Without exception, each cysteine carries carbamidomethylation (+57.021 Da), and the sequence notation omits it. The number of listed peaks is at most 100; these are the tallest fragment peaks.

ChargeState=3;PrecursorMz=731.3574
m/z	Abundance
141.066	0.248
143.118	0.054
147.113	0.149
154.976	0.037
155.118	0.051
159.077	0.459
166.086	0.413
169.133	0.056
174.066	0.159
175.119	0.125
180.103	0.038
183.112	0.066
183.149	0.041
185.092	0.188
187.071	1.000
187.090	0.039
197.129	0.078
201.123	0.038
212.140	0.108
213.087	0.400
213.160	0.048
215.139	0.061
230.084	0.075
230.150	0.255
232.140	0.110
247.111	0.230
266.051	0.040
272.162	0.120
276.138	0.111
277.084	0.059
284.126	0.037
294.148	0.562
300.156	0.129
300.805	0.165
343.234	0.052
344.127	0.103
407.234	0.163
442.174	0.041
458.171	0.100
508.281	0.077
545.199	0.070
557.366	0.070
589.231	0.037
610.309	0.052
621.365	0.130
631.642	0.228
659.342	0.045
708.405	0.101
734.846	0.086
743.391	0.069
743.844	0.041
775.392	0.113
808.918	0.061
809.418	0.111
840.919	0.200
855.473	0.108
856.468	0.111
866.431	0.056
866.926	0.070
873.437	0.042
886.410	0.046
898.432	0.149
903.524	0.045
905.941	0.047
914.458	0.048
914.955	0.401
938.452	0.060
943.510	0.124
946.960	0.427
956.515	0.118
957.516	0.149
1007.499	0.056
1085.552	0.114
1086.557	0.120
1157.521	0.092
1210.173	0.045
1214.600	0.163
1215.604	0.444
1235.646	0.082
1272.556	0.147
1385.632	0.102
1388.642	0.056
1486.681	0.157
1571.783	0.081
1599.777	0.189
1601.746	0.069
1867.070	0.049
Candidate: GEIPDMNSILDRDDLTIM(ox)K [0.99]
PTMs: oxidation on M18
Formula: C91H154N24O34S2
Precursor error: +0.1 ppm
Intensity explained: 46%
Bonds covered: 10 of 18
From protein: Glycogen [starch] synthase, liver (Gys2, P17625)
Protein positions: 411-429
Protein's organism: Rattus norvegicus
Order not shown by the fragments: G1-E2, N7-D14
Matched peaks: 147.113: y1 | 159.077: a2 | 187.071: b2 | 230.150: y2-CH4SO | 272.162: a3 | 276.138: y2-H2O | 294.148: y2 | 300.156: b3 | 343.234: y3-CH4SO | 344.127: internal PDM | 407.234: y3 | 458.171: internal PDMN | 508.281: y4 | 545.199: internal PDMNS | 557.366: y5-CH4SO | 621.365: y5 | 631.642: y16^3 | 775.392: y13^2 | 808.918: y14-CH4SO^2 | 809.418: y14-CH4SO^2 M+1 | 840.919: y14^2 | 866.431: y15-CH4SO^2 | 866.926: y15-CH4SO^2 M+1 | 898.432: y15^2 | 914.955: y16-CH4SO^2 | 938.452: y16-NH3^2 | 946.960: y16^2

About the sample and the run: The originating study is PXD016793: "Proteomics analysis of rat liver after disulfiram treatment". Organism of origin: Rattus norvegicus. Recorded for this sample: strain: Sprague-Dawley; material: liver; treatment: none (standard diet alone); dose: 0 mg/kg body weight; medium: standard diet; time: 12 weeks. The digestion used trypsin. The measurements used Q Exactive as the mass spectrometer and HCD for fragmentation.